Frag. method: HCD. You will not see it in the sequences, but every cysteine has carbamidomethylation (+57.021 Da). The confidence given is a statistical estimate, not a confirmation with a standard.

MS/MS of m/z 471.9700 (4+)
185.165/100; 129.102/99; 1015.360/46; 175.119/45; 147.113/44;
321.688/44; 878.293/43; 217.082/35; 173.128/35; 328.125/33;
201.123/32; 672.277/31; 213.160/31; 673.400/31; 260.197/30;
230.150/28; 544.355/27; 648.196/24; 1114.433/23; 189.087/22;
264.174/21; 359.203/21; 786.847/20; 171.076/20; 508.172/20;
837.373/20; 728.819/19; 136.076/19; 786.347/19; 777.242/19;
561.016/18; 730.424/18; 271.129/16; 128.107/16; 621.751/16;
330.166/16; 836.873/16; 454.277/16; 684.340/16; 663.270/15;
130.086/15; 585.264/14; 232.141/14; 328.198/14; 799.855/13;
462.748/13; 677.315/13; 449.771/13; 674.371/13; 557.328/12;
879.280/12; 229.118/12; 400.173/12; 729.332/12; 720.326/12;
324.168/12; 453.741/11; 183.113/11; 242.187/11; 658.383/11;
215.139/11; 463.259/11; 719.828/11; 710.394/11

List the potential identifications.
LVTDLTKVHTECCHGD
Confidence: 99%
Lower-ranked matches: none in contention

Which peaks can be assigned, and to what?
328.13 y3; 648.20 y5; 777.24 y6; 878.29 y7; 508.17 y8²⁺; 621.75 y10²⁺; 672.28 y11²⁺; 728.82 y12²⁺; 786.35 y13²⁺; 836.87 y14²⁺; 213.16 b2; 663.27 y11-H2O²⁺; 719.83 y12-H2O²⁺; 185.17 a2; 330.17 internal TDL; 720.33 y12-H2O²⁺ iso1; 786.85 y13²⁺ iso1; 837.37 y14²⁺ iso1

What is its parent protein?
Albumin (ALB, P02768), residues 258 to 273.